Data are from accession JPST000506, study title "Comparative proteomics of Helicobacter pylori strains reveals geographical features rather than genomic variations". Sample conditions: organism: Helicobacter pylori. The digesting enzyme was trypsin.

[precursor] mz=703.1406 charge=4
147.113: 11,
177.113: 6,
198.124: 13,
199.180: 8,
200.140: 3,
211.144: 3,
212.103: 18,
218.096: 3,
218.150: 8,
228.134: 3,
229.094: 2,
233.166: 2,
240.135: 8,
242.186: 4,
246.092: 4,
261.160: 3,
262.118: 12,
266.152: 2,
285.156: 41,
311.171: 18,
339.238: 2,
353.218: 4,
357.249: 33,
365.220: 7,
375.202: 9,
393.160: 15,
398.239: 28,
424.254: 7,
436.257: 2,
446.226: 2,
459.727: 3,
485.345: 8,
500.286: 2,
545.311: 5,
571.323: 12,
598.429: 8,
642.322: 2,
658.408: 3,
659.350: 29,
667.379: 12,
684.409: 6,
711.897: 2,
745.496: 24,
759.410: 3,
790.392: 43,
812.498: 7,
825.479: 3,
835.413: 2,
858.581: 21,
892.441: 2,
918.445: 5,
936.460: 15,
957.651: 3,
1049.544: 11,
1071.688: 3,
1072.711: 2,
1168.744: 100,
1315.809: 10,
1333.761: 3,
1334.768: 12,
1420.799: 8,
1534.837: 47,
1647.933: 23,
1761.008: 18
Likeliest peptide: NNKPFSFTLLLNSPAFERLALAFAK [almost certain]
Modified residues: none | Elemental formula: C133H205N33O34 | Precursor error: +0.2 ppm | Share of listed intensity explained: 25% | Bonds covered: 12 of 24 | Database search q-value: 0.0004 | Order not fixed by the main ion series: K3-F7, P14-L21
Ions assigned:
147.113: 11 [y1],
177.113: 6 [?],
198.124: 13 [?],
199.180: 8 [?],
200.140: 3 [y2-H2O],
211.144: 3 [?],
212.103: 18 [?],
218.096: 3 [?],
218.150: 8 [y2],
228.134: 3 [?],
229.094: 2 [b2],
233.166: 2 [?],
240.135: 8 [?],
242.186: 4 [?],
246.092: 4 [?],
261.160: 3 [?],
262.118: 12 [?],
266.152: 2 [?],
285.156: 41 [?],
311.171: 18 [?],
339.238: 2 [?],
353.218: 4 [?],
357.249: 33 [?],
365.220: 7 [y3],
375.202: 9 [?],
393.160: 15 [?],
398.239: 28 [?],
424.254: 7 [?],
436.257: 2 [y4],
446.226: 2 [?],
459.727: 3 [b8-H2O^2+],
485.345: 8 [?],
500.286: 2 [?],
545.311: 5 [?],
571.323: 12 [?],
598.429: 8 [?],
642.322: 2 [?],
658.408: 3 [?],
659.350: 29 [?],
667.379: 12 [y12^2+],
684.409: 6 [?],
711.897: 2 [?],
745.496: 24 [?],
759.410: 3 [y14-NH3^2+],
790.392: 43 [?],
812.498: 7 [?],
825.479: 3 [?],
835.413: 2 [b7],
858.581: 21 [?],
892.441: 2 [?],
918.445: 5 [b8-H2O],
936.460: 15 [b8],
957.651: 3 [?],
1049.544: 11 [b9],
1071.688: 3 [?],
1072.711: 2 [?],
1168.744: 100 [?],
1315.809: 10 [?],
1333.761: 3 [y12],
1334.768: 12 [?],
1420.799: 8 [y13],
1534.837: 47 [y14],
1647.933: 23 [y15],
1761.008: 18 [y16]